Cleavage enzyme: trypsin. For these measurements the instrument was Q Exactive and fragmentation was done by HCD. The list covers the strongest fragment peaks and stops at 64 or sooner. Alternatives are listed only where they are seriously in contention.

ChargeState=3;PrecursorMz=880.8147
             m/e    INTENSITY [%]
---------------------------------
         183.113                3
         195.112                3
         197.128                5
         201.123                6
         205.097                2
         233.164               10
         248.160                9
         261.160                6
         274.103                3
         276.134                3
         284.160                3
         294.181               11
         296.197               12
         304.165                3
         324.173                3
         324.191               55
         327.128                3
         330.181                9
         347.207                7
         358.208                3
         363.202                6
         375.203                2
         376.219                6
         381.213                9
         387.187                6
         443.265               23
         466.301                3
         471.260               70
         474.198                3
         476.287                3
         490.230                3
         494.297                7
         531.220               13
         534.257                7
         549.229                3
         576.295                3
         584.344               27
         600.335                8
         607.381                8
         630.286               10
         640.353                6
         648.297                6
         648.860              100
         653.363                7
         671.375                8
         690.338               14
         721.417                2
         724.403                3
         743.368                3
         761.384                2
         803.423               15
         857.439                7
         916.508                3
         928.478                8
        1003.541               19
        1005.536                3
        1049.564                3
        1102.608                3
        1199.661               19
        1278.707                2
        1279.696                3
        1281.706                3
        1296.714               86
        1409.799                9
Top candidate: [Gln->pyro-Glu]-QVIFLSADAFGVLPPVSILNAEQTK (0.99)
Calculated monoisotopic mass: 2639.4211 Da | Matched intensity: 87% | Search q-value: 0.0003 | Observed mass: 2639.422 Da | Residues whose order the peaks leave open: Q1-I3, A7-D8, F10-V12, A21-E22, T24-K25
Peak identities:
a2: 183.113
int(PP): 195.112
int(PV): 197.128
int(LS): 201.123
int(FG): 205.097
int(IF-CO): 233.164
y2: 248.160
int(IF): 261.160
int(SAD): 274.103
int(AFG): 276.134
int(PVS): 284.160
int(PPV): 294.181
a3: 296.197
int(FGV): 304.165
b3: 324.191
y3-H2O: 358.208
int(AFGV): 375.203
y3: 376.219
int(PPVS): 381.213
int(LSAD): 387.187
a4: 443.265
b4: 471.260
int(PPVSI): 494.297
y5: 576.295
b5: 584.344
y11^2: 600.335
int(PPVSIL): 607.381
y12-NH3^2: 640.353
y12^2: 648.860
b6-H2O: 653.363
b6: 671.375
y6: 690.338
b7-H2O: 724.403
y7: 803.423
b8: 857.439
y8: 916.508
b9: 928.478
y9: 1003.541
y10: 1102.608
y11: 1199.661
y12-H2O: 1278.707
y12-NH3: 1279.696
y12: 1296.714
y13: 1409.799